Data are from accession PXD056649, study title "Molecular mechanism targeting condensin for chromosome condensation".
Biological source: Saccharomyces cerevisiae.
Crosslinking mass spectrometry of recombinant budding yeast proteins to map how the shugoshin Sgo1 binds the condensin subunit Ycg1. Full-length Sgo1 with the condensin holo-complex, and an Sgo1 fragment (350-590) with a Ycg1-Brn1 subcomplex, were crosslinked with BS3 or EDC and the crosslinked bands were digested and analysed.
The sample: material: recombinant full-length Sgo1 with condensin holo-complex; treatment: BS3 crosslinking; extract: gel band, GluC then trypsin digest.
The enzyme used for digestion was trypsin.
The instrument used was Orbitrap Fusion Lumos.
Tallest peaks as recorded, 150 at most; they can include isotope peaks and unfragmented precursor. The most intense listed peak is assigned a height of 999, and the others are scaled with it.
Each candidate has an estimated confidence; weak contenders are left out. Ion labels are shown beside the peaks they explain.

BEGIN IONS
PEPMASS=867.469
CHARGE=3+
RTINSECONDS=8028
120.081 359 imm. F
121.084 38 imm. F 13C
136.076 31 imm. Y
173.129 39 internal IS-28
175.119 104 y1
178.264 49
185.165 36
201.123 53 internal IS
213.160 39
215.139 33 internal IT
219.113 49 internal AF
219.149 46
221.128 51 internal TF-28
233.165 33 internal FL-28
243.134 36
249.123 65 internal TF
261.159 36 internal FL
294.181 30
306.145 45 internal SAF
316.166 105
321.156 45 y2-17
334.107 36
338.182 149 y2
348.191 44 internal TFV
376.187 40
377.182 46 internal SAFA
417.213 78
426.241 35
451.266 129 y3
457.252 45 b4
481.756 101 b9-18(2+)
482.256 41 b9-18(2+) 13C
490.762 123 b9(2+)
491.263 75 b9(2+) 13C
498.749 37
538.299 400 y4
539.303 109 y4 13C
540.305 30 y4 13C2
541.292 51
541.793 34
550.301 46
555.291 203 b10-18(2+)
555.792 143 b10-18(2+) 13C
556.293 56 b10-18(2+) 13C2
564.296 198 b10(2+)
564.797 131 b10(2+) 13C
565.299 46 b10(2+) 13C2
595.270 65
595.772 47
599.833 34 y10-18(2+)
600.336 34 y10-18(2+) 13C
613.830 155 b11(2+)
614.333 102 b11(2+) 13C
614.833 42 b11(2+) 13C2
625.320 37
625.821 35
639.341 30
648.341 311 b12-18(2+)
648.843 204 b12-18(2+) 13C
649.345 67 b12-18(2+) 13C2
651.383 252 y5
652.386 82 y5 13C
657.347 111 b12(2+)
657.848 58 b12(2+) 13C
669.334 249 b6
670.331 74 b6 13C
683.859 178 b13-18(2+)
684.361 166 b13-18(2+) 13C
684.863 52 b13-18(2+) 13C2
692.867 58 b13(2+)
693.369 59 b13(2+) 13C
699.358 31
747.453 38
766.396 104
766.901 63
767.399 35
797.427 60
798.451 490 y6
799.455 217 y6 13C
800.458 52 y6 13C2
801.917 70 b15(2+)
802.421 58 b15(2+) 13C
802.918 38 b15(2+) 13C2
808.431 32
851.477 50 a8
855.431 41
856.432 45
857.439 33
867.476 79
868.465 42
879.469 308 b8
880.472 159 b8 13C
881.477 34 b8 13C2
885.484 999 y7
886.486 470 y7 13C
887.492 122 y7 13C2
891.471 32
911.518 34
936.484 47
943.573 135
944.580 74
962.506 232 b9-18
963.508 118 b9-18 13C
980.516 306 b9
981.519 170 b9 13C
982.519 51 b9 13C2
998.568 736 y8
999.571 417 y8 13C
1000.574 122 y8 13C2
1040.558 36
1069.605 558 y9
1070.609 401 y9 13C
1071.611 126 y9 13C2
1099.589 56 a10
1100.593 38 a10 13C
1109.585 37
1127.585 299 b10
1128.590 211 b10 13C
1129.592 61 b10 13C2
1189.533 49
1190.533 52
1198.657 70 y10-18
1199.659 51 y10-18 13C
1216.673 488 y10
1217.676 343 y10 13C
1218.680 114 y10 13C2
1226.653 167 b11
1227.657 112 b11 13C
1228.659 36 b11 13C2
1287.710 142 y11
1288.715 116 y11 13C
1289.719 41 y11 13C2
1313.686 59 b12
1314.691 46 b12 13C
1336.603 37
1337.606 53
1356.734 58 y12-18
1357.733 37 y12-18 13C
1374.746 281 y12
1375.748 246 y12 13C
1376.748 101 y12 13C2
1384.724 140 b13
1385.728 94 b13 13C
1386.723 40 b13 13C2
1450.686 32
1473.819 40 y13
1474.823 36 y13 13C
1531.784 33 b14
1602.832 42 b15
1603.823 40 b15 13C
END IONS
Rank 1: ATQRPDPITFVSAFAISFLSIYR - near certain
Modified residues: none | Elemental formula: C122H186N30O33 | Matched intensity: 88% | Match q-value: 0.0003 | Protein: Oxysterol-binding protein homolog 3 (OSH3, P38713) | Location: 687-709 | Organism: Saccharomyces cerevisiae | Observed mass: 2599.385 Da | Order taken from the database: A1-R4, P5-D6, P7-I8